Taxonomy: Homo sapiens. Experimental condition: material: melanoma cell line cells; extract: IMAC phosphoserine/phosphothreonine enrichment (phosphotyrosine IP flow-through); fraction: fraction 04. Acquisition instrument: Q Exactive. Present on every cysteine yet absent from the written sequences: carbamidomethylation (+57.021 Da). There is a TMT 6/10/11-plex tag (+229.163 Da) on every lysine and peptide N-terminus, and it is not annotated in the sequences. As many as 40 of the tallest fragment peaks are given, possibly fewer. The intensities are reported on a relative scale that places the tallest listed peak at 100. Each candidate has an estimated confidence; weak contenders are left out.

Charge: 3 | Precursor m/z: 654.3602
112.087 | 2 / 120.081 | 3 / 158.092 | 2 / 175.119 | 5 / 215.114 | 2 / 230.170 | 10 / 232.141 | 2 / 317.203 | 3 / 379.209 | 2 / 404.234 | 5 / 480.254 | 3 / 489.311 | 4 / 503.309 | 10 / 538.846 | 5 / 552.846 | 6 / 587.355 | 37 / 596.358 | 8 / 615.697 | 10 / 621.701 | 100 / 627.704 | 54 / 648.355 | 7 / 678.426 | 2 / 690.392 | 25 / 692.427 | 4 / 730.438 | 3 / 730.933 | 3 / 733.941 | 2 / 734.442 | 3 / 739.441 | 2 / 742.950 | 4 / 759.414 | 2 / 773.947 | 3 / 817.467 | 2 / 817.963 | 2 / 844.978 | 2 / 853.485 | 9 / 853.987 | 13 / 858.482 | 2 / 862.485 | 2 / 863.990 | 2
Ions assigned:
- immonium R-17, 112.087
- immonium F, 120.081
- y1-17, 158.092
- y1, 175.119
- y2-17, 215.114
- intact tag, 230.170
- y2, 232.141
- b1, 317.203
- y3, 379.209
- b2, 404.234
- y4, 480.254
- b5^2, 503.309
- b6^2, 552.846
- b7-98^2, 587.355
- prec-98^3, 621.701
- b4, 648.355
- y6, 690.392
- b9-98^2, 692.427
- y11-98^2, 730.438
- y11-98^2 isotope, 730.933
- b10-98^2, 742.950
- y7-98, 759.414
- y12-98^2, 773.947
- y8-98, 858.482
Assignment: SSPFKVS(+79.97)PLTFGR
Conf.: almost certain, 99%
Close rivals: none found
Mods: phosphorylation on S7; Elemental formula: C82[13C]8H144N19[15N]2O25P; Calculated monoisotopic mass: 1960.0589 Da; Error: -0.1 ppm; Share of listed intensity explained: 67%; Cleavages seen: 10 of 12; Protein: Caveolae-associated protein 2 (CAVIN2, O95810); Location: 287-299; Residues the ladder does not order: P3-F4, P8-L9